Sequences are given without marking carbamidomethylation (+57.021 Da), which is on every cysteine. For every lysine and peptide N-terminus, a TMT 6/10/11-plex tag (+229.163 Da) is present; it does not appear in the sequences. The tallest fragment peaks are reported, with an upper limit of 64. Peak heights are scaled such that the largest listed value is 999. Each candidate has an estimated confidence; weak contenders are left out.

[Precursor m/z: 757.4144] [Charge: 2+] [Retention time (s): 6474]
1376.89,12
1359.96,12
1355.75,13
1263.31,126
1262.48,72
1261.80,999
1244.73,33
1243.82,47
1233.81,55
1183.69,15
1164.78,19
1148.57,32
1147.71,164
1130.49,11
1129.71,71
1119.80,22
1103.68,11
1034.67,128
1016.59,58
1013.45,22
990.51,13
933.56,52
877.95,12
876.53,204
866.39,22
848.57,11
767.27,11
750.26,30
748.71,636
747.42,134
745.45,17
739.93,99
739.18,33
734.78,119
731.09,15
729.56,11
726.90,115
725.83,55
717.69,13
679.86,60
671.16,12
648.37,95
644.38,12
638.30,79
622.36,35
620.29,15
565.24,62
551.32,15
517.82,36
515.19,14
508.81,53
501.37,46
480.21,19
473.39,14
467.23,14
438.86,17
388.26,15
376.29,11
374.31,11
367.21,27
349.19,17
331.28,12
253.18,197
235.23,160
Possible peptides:
1) TGLFVEGTLNPH | 99%
Molecular formula: C66[13C]4H109N16[15N]O20; Monoisotopic mass: 1512.8139 Da; Matched intensity: 71%; Cleavages seen: 8 of 11; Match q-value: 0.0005; Source protein: Nodal modulator 3 (PAPYR_3891, A0ABQ8UQM5); Location: 752-763; Species: Paratrimastix pyriformis; Cleavage: one end was not made by the enzyme; Order not shown by the fragments: T1-L3, P11-H12
Assignments: 235.23 (y2-H2O) | 253.18 (y2) | 367.21 (y3) | 501.37 (b3) | 638.30 (y6) | 648.37 (b4) | 747.42 (b5) | 748.71 (precursor-H2O^2+) | 866.39 (y8) | 876.53 (b6) | 933.56 (b7) | 1013.45 (y9) | 1016.59 (b8-H2O) | 1034.67 (b8) | 1129.71 (b9-H2O) | 1147.71 (b9) | 1148.57 (b9 isotope) | 1233.81 (a10) | 1243.82 (b10-H2O) | 1261.80 (b10)

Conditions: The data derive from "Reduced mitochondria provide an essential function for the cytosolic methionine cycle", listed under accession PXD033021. This one is from Paratrimastix pyriformis. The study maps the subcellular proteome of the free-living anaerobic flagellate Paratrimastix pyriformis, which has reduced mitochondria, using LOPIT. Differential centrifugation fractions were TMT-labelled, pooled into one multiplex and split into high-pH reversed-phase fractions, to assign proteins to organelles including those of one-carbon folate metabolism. Sample conditions: material: cells; tmt channels: differential centrifugation subcellular fractions (LOPIT). Enzyme used for proteolysis: trypsin. Mass spectrometer: Orbitrap Fusion. Fragmentation method: CID. Expect fragment mass errors of up to 0.5 m/z.